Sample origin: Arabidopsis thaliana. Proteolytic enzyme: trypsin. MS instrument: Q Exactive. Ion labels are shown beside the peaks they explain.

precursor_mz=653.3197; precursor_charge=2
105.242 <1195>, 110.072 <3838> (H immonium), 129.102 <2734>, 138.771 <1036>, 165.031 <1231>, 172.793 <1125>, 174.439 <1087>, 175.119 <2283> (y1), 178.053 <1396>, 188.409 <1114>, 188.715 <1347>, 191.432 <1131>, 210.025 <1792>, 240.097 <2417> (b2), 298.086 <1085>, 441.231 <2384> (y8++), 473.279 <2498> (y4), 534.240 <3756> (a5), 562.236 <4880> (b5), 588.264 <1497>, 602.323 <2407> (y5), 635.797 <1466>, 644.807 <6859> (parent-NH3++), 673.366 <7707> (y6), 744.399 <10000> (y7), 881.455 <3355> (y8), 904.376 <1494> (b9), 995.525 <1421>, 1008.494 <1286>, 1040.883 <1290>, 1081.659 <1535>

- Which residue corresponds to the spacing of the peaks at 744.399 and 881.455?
  A gap of 137.056 fits histidine (H), residue mass 137.059.

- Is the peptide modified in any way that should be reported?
  The answer is yes: cyclisation to pyroglutamate on the N-terminus.

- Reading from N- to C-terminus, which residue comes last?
  Arginine [R].

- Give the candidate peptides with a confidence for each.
  (pyro)-QQANHAAEAINR
Confidence: firm
Other possibilities: -